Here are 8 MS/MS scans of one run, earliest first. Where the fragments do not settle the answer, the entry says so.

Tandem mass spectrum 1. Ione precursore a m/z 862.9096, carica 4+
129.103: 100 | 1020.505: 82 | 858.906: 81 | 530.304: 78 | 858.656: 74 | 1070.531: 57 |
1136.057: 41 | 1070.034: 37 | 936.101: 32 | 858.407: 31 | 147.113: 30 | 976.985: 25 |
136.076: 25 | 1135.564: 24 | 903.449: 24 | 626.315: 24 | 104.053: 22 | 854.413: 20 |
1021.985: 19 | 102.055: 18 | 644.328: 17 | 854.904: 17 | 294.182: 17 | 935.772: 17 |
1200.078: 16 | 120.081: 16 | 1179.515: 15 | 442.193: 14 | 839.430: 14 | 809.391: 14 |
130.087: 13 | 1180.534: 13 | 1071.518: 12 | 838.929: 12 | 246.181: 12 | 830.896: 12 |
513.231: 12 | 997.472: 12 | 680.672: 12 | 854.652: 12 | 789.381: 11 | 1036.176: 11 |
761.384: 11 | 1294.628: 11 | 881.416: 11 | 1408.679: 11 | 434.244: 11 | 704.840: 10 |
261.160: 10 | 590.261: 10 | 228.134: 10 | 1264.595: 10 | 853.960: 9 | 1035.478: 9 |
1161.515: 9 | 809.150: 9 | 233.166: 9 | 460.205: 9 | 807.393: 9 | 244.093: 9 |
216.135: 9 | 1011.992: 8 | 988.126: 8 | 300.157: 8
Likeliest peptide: ESKDAIYNEEMVSFENKEMDQREIVGMVK
Probability: 0.99
Other contenders: n/a
Modifications: none; Calculated mass: 3447.5996 Da; Bond coverage: 16 of 28; Protein match: Argininosuccinate synthase (argG, P61527); Taxon: Methanococcus maripaludis
Ion assignments:
y1 +K: 147.11
y2 +V: 246.18
y4 +GM: 434.24
y9(2+): 530.30
y14(2+): 838.93
y15(2+) +E: 903.45
y16(2+) +F: 976.99
y17(2+) +S: 1020.51
y17(3+): 680.67
y18(2+) +V: 1070.03
y19(2+) +M: 1135.56
y20(2+) +E: 1200.08
y21(2+) +E: 1264.60
y22(3+) +N: 881.42
y23(3+) +Y: 935.77
y26(3+) +DAI: 1035.48
b4: 460.21
b6 +AI: 644.33
b7 +Y: 807.39
b10 +NEE: 1179.52
b10(2+): 590.26
y1-H2O: 129.10
y1-NH3: 130.09
y17-NH3(2+): 1011.99
b4-H2O: 442.19
b5-H2O: 513.23
b6-H2O: 626.32
b7-H2O: 789.38
b10-H2O: 1161.52
a1: 102.06
precursor-H2O(4+): 858.41
precursor-NH3(4+): 858.66
internal SK: 216.14
internal NE: 244.09
internal DAI: 300.16
immonium M: 104.05
immonium F: 120.08
immonium Y: 136.08
y14(2+) M+1: 839.43
precursor-NH3(4+) M+1: 858.91
y23(3+) M+1: 936.10
y18(2+) M+1: 1070.53
y19(2+) M+1: 1136.06

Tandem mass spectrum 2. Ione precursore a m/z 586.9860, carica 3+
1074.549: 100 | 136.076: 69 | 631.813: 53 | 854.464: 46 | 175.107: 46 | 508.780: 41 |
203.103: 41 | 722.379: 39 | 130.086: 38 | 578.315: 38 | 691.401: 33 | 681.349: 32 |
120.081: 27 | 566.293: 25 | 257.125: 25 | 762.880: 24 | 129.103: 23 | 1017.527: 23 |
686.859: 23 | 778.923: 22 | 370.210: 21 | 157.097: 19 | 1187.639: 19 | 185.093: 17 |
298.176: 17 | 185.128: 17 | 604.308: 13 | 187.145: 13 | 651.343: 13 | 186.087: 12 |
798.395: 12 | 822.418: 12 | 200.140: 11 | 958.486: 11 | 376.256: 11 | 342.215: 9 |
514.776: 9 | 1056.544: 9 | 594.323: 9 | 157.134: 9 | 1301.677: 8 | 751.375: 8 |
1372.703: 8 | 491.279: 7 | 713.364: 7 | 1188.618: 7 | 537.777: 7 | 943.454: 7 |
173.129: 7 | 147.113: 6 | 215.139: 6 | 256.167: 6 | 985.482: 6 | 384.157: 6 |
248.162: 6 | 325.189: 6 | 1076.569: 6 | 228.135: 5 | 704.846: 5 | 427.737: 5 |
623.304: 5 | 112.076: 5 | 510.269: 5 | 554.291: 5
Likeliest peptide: TTIAANIGYYLSDKTK
Probability: 0.99
Other contenders: n/a
Modifications: none; Calculated mass: 1757.9200 Da; Bond coverage: 14 of 15; Protein match: Conserved hypothetical archaeal protein (MMP1721, Q6LWI8); Taxon: Methanococcus maripaludis
Ion assignments:
y1 +K: 147.11
y2 +T: 248.16
y3 +K: 376.26
y4 +D: 491.28
y5 +S: 578.32
y6 +L: 691.40
y7 +Y: 854.46
y7(2+): 427.74
y8 +Y: 1017.53
y9 +G: 1074.55
y9(2+): 537.78
y10 +I: 1187.64
y10(2+): 594.32
y11 +N: 1301.68
y11(2+): 651.34
y12 +A: 1372.70
y12(2+): 686.86
y13(2+) +A: 722.38
y14(2+) +I: 778.92
b2 +TT: 203.10
y1-H2O: 129.10
y1-NH3: 130.09
y9-H2O: 1056.54
b2-H2O: 185.09
b3-H2O: 298.18
b6-H2O: 554.29
b15-NH3(2+): 798.40
a2: 175.11
internal IA-CO: 157.13
internal IA: 185.13
internal AN: 186.09
internal TI-CO: 187.15
internal NI-CO: 200.14
internal TI: 215.14
internal NI: 228.14
internal IAA: 256.17
internal AAN: 257.13
internal IAAN: 370.21
internal GYY: 384.16
immonium Y: 136.08

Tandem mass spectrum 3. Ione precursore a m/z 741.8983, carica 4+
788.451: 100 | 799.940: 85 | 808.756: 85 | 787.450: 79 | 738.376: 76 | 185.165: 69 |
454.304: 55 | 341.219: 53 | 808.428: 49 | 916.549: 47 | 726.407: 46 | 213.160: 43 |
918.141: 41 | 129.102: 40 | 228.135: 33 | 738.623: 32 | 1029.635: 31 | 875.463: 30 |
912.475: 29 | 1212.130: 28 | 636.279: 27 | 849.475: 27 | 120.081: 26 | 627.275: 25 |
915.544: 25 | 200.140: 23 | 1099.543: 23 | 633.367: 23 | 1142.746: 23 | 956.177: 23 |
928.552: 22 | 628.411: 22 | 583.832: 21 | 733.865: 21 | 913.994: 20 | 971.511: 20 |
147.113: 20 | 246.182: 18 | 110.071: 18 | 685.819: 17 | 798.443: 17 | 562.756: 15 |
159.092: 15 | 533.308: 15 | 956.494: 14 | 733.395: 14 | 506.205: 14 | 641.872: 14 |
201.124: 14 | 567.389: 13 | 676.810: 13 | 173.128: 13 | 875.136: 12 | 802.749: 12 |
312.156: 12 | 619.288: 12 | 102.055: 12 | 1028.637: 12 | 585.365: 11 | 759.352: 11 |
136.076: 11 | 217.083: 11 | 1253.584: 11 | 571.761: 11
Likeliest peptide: VLESIPEELRDKIATEEDVSSIHNLK
Probability: 0.45
Other contenders: VIESIPEELRDKIATEEDVSSIHNLK (prob. 0.45)
I/L variants: identical fragment masses.
Ion assignments for the leading candidate:
y1 +K: 147.11
y7: 798.44
y21(2+): 1212.13
y21(3+): 808.43
y23(3+) +SI: 875.14
y24(3+) +E: 918.14
b2 +VL: 213.16
b10(2+): 583.83
b16(2+): 912.48
y1-H2O: 129.10
y11-NH3: 1253.58
b14-H2O(2+): 788.45
a2: 185.17
immonium E: 102.06
immonium H: 110.07
y21(3+) M+1: 808.76
y23(3+) M+1: 875.46

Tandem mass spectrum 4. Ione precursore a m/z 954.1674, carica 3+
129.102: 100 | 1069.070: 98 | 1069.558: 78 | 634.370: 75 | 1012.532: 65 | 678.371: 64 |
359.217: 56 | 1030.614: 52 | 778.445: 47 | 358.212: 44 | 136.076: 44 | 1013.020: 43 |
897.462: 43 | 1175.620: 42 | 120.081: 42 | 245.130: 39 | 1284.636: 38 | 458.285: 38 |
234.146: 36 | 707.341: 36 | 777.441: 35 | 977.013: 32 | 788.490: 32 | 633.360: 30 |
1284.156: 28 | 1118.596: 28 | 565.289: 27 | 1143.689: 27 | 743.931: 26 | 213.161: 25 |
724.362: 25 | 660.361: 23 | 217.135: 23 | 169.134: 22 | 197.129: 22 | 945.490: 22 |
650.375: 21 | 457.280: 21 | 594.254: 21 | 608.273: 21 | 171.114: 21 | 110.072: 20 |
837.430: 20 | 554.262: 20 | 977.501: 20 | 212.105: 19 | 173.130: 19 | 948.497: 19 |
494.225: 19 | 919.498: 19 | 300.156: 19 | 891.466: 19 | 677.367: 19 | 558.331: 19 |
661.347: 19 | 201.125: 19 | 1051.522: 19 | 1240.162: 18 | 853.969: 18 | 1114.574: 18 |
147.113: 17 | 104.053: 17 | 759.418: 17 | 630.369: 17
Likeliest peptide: IGPNENVIADMGYTNQIEIAKELISK
Probability: 0.99
Other contenders: n/a
Modifications: none; Calculated mass: 2859.4688 Da; Bond coverage: 15 of 25; Protein match: Phosphoglycerate kinase (pgk, P62423); Taxon: Methanococcus maripaludis
Ion assignments:
y1 +K: 147.11
y2 +S: 234.15
y7: 788.49
y9 +EI: 1030.61
y10 +I: 1143.69
y13(2+) +TNQ: 743.93
y15(2+) +GY: 853.97
y16(2+) +M: 919.50
y17(2+) +D: 977.01
y18(2+) +A: 1012.53
y19(2+) +I: 1069.07
y20(2+) +V: 1118.60
y21(2+) +N: 1175.62
y22(2+) +E: 1240.16
y24(3+) +PN: 897.46
b2 +IG: 171.11
b7: 724.36
b8 +I: 837.43
y1-H2O: 129.10
b5-NH3: 494.23
b6-NH3: 608.27
b7-NH3: 707.34
b9-NH3: 891.47
precursor-NH3(3+): 948.50
internal IAD: 300.16
internal PNENV: 554.26
immonium M: 104.05
immonium Y: 136.08

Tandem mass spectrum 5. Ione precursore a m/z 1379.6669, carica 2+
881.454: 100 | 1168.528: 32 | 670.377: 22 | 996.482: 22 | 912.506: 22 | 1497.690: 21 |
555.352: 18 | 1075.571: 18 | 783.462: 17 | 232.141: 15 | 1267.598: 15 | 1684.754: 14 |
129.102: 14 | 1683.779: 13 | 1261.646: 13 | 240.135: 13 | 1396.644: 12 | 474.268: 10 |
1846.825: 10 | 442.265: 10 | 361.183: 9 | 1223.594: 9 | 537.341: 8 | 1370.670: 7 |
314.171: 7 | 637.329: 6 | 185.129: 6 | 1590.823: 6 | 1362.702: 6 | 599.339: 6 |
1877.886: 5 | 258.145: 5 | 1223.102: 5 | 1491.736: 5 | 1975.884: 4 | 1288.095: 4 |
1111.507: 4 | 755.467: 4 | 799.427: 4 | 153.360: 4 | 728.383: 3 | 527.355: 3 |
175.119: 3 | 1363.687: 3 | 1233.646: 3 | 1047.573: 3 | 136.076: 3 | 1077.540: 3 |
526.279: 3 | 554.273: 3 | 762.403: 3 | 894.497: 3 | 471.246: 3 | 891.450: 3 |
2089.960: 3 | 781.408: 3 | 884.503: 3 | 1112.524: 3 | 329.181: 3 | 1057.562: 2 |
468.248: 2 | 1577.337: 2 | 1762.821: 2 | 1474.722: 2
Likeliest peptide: LAEKLDLEYWTEVGDDPFYLEGR
Probability: 0.99
Other contenders: n/a
Modifications: none; Calculated mass: 2757.3174 Da; Bond coverage: 20 of 22; Protein match: Type-2 serine--tRNA ligase (serS, O30520); Taxon: Methanococcus maripaludis
Ion assignments:
y1 +R: 175.12
y2 +G: 232.14
y3 +E: 361.18
y4 +L: 474.27
y5 +Y: 637.33
y7 +PF: 881.45
y8 +D: 996.48
y9 +D: 1111.51
y10 +G: 1168.53
y11 +V: 1267.60
y12 +E: 1396.64
y13 +T: 1497.69
y14 +W: 1683.78
y15 +Y: 1846.83
y16 +E: 1975.88
y20(2+): 1223.10
b2 +LA: 185.13
b3 +E: 314.17
b4 +K: 442.27
b5 +L: 555.35
b6 +D: 670.38
b7 +L: 783.46
b8 +E: 912.51
b9 +Y: 1075.57
b10 +W: 1261.65
b11 +T: 1362.70
b12 +E: 1491.74
b13 +V: 1590.82
b16 +GDD: 1877.89
b5-H2O: 537.34
b8-H2O: 894.50
b9-H2O: 1057.56
b12-NH3: 1474.72
a5: 527.36
a7: 755.47
a9: 1047.57
a10: 1233.65
precursor-H2O(2+): 1370.67
internal EK-H2O: 240.14
internal EK: 258.15
internal AEK: 329.18
internal LDLE: 471.25
immonium Y: 136.08
y20(2+) M+1: 1223.59

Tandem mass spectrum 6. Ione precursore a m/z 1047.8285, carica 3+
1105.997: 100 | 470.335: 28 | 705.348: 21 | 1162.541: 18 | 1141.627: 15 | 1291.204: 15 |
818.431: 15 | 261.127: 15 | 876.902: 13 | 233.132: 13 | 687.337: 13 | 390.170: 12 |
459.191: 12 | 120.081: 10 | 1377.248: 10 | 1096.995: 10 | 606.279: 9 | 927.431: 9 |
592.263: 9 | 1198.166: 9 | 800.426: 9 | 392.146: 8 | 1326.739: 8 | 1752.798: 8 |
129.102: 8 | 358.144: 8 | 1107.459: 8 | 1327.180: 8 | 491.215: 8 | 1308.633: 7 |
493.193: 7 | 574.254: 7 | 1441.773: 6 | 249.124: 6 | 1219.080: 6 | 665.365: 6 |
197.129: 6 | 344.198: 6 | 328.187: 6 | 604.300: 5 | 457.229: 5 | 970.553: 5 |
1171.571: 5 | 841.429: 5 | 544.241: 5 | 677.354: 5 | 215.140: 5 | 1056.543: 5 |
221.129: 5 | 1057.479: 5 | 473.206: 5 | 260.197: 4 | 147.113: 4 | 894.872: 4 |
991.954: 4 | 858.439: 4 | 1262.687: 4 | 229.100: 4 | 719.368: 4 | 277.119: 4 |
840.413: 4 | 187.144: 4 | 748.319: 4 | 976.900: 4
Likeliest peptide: ITFEDVLIPMETPESMHDEYVQNYLK
Probability: 0.90
Other contenders: n/a
Modifications: none; Calculated mass: 3140.4722 Da; Bond coverage: 15 of 25; Protein match: fructose-bisphosphate aldolase (MMP0293, Q6M0H7); Taxon: Methanococcus maripaludis
Ion assignments:
y1 +K: 147.11
y2 +L: 260.20
y5 +QNY: 665.37
y8 +EYV: 1056.54
y9 +D: 1171.57
y10 +H: 1308.63
y14: 1752.80
y14(2+): 876.90
y15(2+) +T: 927.43
y16(2+) +E: 991.95
y17(2+) +M: 1057.48
y18(2+) +P: 1106.00
y19(2+) +I: 1162.54
y20(2+) +L: 1219.08
b2 +IT: 215.14
b5 +FED: 606.28
b6 +V: 705.35
b7 +L: 818.43
y1-H2O: 129.10
y18-H2O(2+): 1097.00
b2-H2O: 197.13
b3-H2O: 344.20
b6-H2O: 687.34
b7-H2O: 800.43
a2: 187.14
a6: 677.35
internal TF-CO: 221.13
internal PM: 229.10
internal TF: 249.12
internal FE: 277.12
internal DVL: 328.19
internal PME: 358.14
internal FED: 392.15
internal EDVL: 457.23
internal PMET: 459.19
internal FEDV: 491.22
internal TFED: 493.19
immonium F: 120.08

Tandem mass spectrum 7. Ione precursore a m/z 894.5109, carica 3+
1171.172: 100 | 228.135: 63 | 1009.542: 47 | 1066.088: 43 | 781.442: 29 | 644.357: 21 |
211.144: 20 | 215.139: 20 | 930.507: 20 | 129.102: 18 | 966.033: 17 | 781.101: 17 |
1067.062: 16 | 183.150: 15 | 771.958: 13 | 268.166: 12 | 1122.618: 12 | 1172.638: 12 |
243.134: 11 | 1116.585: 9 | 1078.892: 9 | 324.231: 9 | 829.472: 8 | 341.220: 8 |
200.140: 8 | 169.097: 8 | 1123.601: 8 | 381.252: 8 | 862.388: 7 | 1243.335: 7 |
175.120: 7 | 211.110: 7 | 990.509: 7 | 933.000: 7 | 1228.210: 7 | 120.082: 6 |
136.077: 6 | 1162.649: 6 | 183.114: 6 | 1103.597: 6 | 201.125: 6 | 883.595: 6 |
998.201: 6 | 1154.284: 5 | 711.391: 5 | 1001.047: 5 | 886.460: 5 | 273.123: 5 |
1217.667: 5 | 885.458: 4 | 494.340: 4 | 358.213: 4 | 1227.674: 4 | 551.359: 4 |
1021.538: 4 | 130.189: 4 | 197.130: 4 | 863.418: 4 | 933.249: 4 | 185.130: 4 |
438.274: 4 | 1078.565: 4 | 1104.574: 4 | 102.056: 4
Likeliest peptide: LNIPIISAAMDTVSEKDLAIALARR
Probability: 0.90
Other contenders: n/a
Modifications: none; Calculated mass: 2680.4946 Da; Bond coverage: 11 of 24; Protein match: Inosine-5'-monophosphate dehydrogenase (guaB, Q6M0Y5); Taxon: Methanococcus maripaludis
Ion assignments:
y1 +R: 175.12
y8: 883.60
y14(2+): 771.96
y15(2+) +D: 829.47
y17(2+) +AM: 930.51
y18(2+) +A: 966.03
y19(2+) +S: 1009.54
y20(2+) +I: 1066.09
y21(2+) +I: 1122.62
y22(2+) +P: 1171.17
b2 +LN: 228.14
b3 +I: 341.22
b4 +P: 438.27
b5 +I: 551.36
y16-NH3(2+): 886.46
y19-NH3(2+): 1001.05
y22-NH3(2+): 1162.65
b2-NH3: 211.11
a2: 200.14
internal IS-H2O: 183.11
internal IP-CO: 183.15
internal LA: 185.13
internal IS: 201.13
internal IP: 211.14
internal IPI: 324.23
immonium E: 102.06

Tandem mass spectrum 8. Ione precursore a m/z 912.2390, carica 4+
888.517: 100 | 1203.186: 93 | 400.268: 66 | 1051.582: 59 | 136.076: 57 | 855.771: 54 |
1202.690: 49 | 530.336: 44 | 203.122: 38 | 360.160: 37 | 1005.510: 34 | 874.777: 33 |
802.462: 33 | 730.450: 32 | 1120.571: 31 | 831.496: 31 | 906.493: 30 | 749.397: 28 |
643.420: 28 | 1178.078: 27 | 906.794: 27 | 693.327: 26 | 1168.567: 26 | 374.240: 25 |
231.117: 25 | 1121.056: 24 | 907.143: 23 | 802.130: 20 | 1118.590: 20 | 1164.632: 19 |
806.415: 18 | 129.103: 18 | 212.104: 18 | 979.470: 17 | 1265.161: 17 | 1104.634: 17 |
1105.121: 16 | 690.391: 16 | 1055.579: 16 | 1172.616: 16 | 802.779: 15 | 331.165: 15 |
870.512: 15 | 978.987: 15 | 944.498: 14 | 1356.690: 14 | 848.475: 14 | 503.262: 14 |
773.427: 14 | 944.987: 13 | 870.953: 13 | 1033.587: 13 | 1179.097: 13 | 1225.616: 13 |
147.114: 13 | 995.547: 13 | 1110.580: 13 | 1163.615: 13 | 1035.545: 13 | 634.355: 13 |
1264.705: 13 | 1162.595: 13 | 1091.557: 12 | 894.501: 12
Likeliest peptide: MVELGYIQAILAGNALATHDIESALYGTSLGVNIK
Probability: 0.90
Other contenders: n/a
Modifications: none; Calculated mass: 3644.9124 Da; Bond coverage: 16 of 34; Protein match: Ornithine cyclodeaminase (MMP1218, Q6LXX7); Taxon: Methanococcus maripaludis
Ion assignments:
y1 +K: 147.11
y3 +NI: 374.24
y5 +GV: 530.34
y6 +L: 643.42
y7 +S: 730.45
y8 +T: 831.50
y9 +G: 888.52
y10 +Y: 1051.58
y23(2+): 1172.62
b2 +MV: 231.12
b3 +E: 360.16
b6 +LGY: 693.33
b7 +I: 806.42
b9 +QA: 1005.51
b10 +I: 1118.59
b22(2+): 1162.60
y1-H2O: 129.10
y9-H2O: 870.51
y23-H2O(2+): 1163.62
a2: 203.12
immonium Y: 136.08

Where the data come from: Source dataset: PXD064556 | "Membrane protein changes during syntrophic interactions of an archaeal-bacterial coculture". The study's record names Nitratidesulfovibrio vulgaris str. Hildenborough and Methanococcus maripaludis S2. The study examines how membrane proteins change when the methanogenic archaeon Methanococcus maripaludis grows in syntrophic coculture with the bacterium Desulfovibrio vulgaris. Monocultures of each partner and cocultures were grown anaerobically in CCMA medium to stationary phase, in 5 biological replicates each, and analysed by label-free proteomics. Sample details: treatment: monoculture; material: whole cells; medium: CCMA medium, anaerobic, 37 °C; time: stationary phase. The proteins were cleaved with trypsin. Instrument: Orbitrap Exploris 480, HCD.